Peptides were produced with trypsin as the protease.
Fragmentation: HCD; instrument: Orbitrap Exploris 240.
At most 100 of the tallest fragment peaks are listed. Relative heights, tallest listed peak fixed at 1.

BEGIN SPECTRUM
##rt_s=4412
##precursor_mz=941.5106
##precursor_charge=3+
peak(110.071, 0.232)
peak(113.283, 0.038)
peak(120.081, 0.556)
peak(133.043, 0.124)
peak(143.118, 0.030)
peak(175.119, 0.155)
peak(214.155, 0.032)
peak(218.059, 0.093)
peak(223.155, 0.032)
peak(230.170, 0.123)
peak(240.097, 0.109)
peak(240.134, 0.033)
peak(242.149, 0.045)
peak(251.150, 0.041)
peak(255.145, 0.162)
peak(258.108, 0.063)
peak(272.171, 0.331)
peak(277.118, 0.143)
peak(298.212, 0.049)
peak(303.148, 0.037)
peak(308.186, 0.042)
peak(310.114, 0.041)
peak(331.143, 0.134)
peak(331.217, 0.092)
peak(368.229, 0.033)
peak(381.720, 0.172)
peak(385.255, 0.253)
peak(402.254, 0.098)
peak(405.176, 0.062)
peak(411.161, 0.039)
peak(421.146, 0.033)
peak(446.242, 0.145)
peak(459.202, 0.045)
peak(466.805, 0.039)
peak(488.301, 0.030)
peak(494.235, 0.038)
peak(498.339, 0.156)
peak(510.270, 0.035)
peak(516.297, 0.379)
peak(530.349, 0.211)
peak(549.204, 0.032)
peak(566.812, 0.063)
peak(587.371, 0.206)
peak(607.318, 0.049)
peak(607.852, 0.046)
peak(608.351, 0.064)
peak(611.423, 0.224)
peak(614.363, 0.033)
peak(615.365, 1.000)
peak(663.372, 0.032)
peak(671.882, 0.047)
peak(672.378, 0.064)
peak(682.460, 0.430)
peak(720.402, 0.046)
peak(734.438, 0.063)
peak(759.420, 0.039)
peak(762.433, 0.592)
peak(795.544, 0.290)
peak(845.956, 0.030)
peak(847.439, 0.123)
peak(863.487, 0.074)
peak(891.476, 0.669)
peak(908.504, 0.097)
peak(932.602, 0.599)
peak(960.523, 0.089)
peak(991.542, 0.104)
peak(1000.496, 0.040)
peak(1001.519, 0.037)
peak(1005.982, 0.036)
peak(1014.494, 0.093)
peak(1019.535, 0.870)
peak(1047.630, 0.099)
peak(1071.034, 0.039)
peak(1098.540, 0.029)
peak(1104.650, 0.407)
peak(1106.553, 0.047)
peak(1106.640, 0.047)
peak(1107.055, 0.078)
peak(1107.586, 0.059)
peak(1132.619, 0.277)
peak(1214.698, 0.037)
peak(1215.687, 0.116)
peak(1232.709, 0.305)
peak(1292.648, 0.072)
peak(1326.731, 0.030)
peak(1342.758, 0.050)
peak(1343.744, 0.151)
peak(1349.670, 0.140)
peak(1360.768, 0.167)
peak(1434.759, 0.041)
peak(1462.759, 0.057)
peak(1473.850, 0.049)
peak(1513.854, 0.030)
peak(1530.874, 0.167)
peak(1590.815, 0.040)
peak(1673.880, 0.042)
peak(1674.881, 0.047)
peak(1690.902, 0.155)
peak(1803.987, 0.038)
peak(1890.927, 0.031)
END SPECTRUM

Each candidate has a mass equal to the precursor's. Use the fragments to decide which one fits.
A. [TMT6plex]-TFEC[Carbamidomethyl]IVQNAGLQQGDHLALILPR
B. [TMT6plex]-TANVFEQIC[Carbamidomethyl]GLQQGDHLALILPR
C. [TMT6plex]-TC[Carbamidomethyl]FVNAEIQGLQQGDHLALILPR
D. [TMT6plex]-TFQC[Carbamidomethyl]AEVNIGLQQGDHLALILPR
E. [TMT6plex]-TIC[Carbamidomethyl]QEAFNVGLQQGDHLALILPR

The answer is [TMT6plex]-TANVFEQIC[Carbamidomethyl]GLQQGDHLALILPR, option B. Tally of matched b and y ions: 26 for A, 34 for B, 24 for C, 24 for D and 24 for E.

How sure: secure
Fragment annotation:
imm. H 110.071
imm. F 120.081
imm. C(cam) 133.043
y1 175.119
internal-QI-CO 214.155
internal-C[Carbamidomethyl]G 218.059
internal-HL-CO 223.155
cleaved tag 230.170
internal-EQ-H2O 240.097
internal-QI 242.149
internal-HL 251.150
y2-NH3 255.145
internal-EQ 258.108
y2 272.171
internal-FE 277.118
internal-LAL 298.212
internal-GDH 310.114
internal-IC[Carbamidomethyl]G 331.143
b1 331.217
y3-NH3 368.229
y3 385.255
b2 402.254
internal-FEQ 405.176
internal-QIC[Carbamidomethyl]G 459.202
y8++ 466.805
a3 488.301
y4 498.339
b3 516.297
a4 587.371
y11-H2O++ 607.852
y11-NH3++ 608.351
y5 611.423
b4 615.365
y12-H2O++ 671.882
y12-NH3++ 672.378
y6 682.460
a5 734.438
b5 762.433
y7 795.544
y15++ 845.956
a6 863.487
b6 891.476
y8 932.602
a7 991.542
b7-H2O 1001.519
b16-NH3++ 1005.982
b16++ 1014.494
b7 1019.535
y9 1047.630
b17++ 1071.034
y10 1104.650
b18++ 1106.553
b18++ iso1 1107.055
b8 1132.619
y11-H2O 1214.698
y11-NH3 1215.687
y11 1232.709
b9 1292.648
y12-H2O 1342.758
y12-NH3 1343.744
b10 1349.670
y12 1360.768
a11 1434.759
b11 1462.759
y13 1473.850
y14-NH3 1513.854
y14 1530.874
b12 1590.815
y15-NH3 1673.880
y15-NH3 iso1 1674.881
y15 1690.902
y16 1803.987
b15 1890.927